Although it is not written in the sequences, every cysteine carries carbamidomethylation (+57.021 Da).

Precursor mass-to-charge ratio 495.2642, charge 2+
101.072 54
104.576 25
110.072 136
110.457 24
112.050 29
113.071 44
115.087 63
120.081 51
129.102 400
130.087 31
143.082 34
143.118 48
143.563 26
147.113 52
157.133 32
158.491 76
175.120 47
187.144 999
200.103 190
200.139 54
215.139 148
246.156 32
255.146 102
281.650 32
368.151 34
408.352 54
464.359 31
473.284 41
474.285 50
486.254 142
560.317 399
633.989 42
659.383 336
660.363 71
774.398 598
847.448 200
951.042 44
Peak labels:
  175.12 y1 +R
  473.28 y4 +ANL
  560.32 y5 +S
  659.38 y6 +V
  847.45 y8 +GM
  143.08 b2 +AA
  200.10 b3 +G
  115.09 a2
  486.25 precursor-H2O^2
Suggested sequence: AAGMVSANLR (99%)
PTMs: none
Backbone bonds with an ion: 6 of 9
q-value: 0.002
Order not fixed by the main ion series: A7-L9

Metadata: Sample species: Escherichia coli. Experimental condition: strain: chi1488 (minicell-producing); material: minicells (cell poles); extract: anti-GFP pull-down of MS2-GFP-bound RNA, on-bead tryptic digest. The peptides come from proteins digested with trypsin. Source instrument: Q Exactive Plus. Where isotope peaks gave a fragment's charge, it was converted to its singly charged m/z.